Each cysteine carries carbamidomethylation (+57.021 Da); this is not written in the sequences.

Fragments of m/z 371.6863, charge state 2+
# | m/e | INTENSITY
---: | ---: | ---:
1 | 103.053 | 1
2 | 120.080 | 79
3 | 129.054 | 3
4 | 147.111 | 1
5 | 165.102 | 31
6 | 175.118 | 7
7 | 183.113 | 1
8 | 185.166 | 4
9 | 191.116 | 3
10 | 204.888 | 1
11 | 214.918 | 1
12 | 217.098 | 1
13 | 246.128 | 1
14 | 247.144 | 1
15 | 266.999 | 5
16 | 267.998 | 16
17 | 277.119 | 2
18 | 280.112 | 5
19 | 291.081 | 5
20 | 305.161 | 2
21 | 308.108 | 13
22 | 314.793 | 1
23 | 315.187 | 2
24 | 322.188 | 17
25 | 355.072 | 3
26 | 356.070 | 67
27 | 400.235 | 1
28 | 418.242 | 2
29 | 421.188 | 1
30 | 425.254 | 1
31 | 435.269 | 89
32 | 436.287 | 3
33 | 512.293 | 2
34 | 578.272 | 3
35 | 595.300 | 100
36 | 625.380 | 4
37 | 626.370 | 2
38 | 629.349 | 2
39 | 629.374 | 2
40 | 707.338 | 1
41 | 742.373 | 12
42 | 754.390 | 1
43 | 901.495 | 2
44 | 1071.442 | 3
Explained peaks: none made
Leading candidate: unassigned
Neutral mass: 741.358 Da

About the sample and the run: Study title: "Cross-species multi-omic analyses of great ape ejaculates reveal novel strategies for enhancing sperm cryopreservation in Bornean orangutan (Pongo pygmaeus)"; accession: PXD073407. Organisms in this study: Pan troglodytes and Pongo pygmaeus. Sample conditions: material: sperm cells. The protease used was trypsin. Data acquired on Orbitrap Fusion.